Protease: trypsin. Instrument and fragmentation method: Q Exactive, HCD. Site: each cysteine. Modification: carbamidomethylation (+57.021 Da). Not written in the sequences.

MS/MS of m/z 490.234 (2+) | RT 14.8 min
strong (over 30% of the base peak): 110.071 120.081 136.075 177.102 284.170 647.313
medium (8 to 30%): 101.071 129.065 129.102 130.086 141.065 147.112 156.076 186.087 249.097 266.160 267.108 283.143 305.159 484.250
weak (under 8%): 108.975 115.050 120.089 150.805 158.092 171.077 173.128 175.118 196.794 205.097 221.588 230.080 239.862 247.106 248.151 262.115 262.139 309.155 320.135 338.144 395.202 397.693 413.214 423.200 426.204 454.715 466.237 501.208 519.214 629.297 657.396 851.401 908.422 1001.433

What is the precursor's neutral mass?
The value is 978.453 Da, the product of (m/z − 1.00728) and 2.

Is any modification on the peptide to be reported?
No, none to report.

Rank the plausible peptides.
AGGFYAEHK, high, 99%

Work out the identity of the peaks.
101.071 (a(2)), 110.071 (imm H), 115.050 (int(GG)), 120.081 (imm F), 129.065 (b(2)), 129.102 (y(1)-H2O), 130.086 (y(1)-NH3), 136.075 (imm Y), 147.112 (y(1)), 158.092 (a(3)), 177.102 (int(GF-CO)), 186.087 (b(3)), 205.097 (int(GF)), 249.097 (int(EH-H2O)), 266.160 (y(2)-H2O), 267.108 (int(EH)), 284.170 (y(2)), 320.135 (int(AEH-H2O)), 338.144 (int(AEH)), 395.202 (y(3)-H2O), 397.693 (y(6)++), 413.214 (y(3)), 426.204 (y(7)++), 454.715 (y(8)++), 466.237 (y(4)-H2O), 484.250 (y(4)), 501.208 (int(YAEH)), 629.297 (y(5)-H2O), 647.313 (y(5)), 851.401 (y(7)), 908.422 (y(8))

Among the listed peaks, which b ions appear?
b2 and b3.

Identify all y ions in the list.
y1, y2, y3, y4, y5, y6, y7 and y8.